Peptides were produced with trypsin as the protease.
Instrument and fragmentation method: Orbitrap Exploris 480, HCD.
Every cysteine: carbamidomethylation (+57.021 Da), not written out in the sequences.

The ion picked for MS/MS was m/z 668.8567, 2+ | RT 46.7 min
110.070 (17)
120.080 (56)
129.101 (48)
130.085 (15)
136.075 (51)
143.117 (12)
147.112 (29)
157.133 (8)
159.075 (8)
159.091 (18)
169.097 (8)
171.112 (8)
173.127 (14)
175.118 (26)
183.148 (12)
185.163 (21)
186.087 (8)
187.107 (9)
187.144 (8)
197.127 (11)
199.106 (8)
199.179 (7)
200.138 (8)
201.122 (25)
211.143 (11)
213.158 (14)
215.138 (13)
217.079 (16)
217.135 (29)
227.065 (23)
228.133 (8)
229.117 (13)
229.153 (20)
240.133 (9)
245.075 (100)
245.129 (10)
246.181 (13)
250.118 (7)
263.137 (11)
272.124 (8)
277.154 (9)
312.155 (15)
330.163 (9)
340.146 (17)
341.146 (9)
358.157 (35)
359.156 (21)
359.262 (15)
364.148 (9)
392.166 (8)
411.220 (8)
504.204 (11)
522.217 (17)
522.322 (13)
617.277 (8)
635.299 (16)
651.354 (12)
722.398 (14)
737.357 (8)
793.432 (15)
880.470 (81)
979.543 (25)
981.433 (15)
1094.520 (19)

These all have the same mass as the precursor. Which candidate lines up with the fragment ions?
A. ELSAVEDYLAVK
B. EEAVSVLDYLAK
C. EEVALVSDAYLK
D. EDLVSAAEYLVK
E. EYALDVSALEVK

D, sequence EDLVSAAEYLVK.

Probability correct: 99%
Peak labels:
245.08: b2
880.47: y8
136.08: Imm-Y
129.10: y1-H2O
358.16: b3
147.11: y1
201.12: internal-DL-CO
979.54: y9
227.07: b2-H2O
185.16: internal-LV-CO
359.16: internal-SAAE
229.15: y2-NH3
340.15: b3-H2O
217.08: a2
130.09: y1-NH3
359.26: y3
793.43: y7
722.40: y6
213.16: internal-LV
522.32: y4
246.18: y2
229.12: internal-DL
651.35: y5
364.15: internal-AEY
330.16: a3
187.11: internal-VS
277.15: internal-YL
169.10: internal-VS-H2O
159.08: internal-SA
272.12: internal-AAE